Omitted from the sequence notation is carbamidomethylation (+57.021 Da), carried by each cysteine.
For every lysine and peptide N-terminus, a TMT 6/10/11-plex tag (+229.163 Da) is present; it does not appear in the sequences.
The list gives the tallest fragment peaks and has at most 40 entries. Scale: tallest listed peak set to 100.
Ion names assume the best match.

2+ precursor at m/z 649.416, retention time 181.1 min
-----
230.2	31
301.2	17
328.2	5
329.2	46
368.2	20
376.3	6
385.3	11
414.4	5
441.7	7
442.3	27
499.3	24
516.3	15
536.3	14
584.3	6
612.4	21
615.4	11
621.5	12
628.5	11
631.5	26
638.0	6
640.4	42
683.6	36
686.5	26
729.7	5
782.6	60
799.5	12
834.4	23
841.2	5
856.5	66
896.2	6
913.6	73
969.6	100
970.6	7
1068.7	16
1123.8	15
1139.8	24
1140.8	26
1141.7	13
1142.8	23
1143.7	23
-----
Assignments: 385.3 -> y3, 516.3 -> y4, 615.4 -> y5, 686.5 -> y6, 799.5 -> y7, 856.5 -> y8, 969.6 -> y9, 329.2 -> b1, 442.3 -> b2, 612.4 -> b4, 683.6 -> b5, 782.6 -> b6, 913.6 -> b7, 1123.8 -> b9, 368.2 -> y3-NH3, 301.2 -> a1, 414.4 -> a2, 499.3 -> b3 or y4-NH3, 640.4 -> precursor-H2O²⁺, 970.6 -> y9 isotope
Leading candidate: VLGLAVMPLR (prob. 0.99)
Mods: only the fixed ones
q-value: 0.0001
Source protein: Protein unc-13 homolog B (UNC13B, O14795)
Organism: Homo sapiens
Observed mass: 1296.817 Da
Order not shown by the fragments: P8-L9

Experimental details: The sample was sourced from Homo sapiens. Peptides were produced with trypsin as the protease. Instrument used: Orbitrap Fusion Lumos. Fragmentation used: CID. Low-resolution MS/MS; allow 0.5 m/z on fragment masses.